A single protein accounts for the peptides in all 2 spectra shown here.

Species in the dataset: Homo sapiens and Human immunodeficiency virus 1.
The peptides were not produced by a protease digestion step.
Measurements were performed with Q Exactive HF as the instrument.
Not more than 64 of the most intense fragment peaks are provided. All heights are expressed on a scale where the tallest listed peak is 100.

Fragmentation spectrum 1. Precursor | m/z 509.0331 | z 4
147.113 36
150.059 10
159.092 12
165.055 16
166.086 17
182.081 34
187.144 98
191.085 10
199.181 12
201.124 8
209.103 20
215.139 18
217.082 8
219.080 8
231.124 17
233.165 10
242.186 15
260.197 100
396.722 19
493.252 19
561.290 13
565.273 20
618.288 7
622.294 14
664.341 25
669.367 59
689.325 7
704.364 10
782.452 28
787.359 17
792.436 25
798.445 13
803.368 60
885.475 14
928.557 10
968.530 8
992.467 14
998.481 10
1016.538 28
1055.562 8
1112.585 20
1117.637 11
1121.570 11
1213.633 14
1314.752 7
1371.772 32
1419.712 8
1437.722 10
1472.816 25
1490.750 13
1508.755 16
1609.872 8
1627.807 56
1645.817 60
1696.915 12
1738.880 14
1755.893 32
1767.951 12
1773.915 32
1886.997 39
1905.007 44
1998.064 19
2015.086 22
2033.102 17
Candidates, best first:
#1 KHASHTGSWIGLRNLDLK, confident, 99%
Peak identities: y1 147.113; Imm-W 159.092; y2-18 242.186; y2 260.197; b5 561.290; y8 928.557; b9 992.467; y11 1314.752; y12 1371.772; y13 1472.816; y14 1609.872; y15 1696.915; b16-18 1755.893; y16 1767.951; b16 1773.915; b17 1886.997; y17 1905.007; p 2033.102

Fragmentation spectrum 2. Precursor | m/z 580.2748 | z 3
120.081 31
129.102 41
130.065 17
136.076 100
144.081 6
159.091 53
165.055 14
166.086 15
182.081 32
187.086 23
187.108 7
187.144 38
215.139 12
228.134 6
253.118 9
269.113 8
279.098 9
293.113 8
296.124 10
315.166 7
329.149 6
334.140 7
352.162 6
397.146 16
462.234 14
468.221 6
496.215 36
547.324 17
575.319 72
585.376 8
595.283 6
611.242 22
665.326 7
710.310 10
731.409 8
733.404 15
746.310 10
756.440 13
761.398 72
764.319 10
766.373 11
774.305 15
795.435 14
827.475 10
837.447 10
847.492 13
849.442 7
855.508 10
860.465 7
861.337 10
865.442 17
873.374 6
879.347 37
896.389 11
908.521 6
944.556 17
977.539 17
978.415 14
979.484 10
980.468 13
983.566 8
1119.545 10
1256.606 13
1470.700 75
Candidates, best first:
#1 KGEFIWVDGSHVDYS, confident, 99%
Peak identities: Imm-F 120.081; Imm-Y 136.076; Imm-W 159.091; y2 269.113; internal DY 279.098; b3 315.166; internal GEF 334.140; internal HVD 352.162; internal DGSH 397.146; b4 462.234; a5 547.324; b5 575.319; a6 733.404; y7-18 746.310; b6 761.398; y7 764.319; b7 860.465; y8-18 861.337; y8 879.347; y9 978.415; b10 1119.545; b11 1256.606; b13 1470.700

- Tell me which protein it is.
  Low affinity immunoglobulin epsilon Fc receptor (FCER2, P06734, Homo sapiens).

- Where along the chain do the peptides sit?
  KHASHTGSWIGLRNLDLK (212-229), KGEFIWVDGSHVDYS (229-243).

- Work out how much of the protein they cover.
  They account for 32 of the protein's 321 residues (10%).